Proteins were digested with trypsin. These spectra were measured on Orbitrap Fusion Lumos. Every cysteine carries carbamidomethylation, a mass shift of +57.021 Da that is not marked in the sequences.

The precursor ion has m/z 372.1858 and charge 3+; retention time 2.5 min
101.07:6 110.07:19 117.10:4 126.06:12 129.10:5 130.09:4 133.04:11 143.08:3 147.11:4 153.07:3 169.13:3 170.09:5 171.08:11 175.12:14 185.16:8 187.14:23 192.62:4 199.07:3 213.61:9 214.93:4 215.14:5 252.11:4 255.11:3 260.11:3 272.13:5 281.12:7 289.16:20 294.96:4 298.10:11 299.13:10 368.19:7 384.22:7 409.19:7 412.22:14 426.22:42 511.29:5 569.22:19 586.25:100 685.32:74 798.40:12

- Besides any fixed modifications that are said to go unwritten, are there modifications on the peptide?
  The answer is no.

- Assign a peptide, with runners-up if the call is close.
  QSTIVCHNR
Estimated confidence: almost certain, 99%
Runners-up: nothing close

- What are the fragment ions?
  101.07: a1+
110.07: imm H
133.04: imm C(cam)
175.12: y1+
187.14: internal TI-CO
199.07: b2-NH3+
213.61: y3++
215.14: internal TI
252.11: internal HN
260.11: internal VC
272.13: y2-NH3+
289.16: y2+
298.10: internal CH
299.13: b3-H2O+
409.19: y3-NH3+
412.22: b4-H2O+
426.22: y3+
511.29: b5-H2O+
569.22: y4-NH3+
586.25: y4+
685.32: y5+
798.40: y6+

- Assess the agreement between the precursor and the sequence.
  The deviation from the calculated m/z of 372.1856 is +0.6 ppm.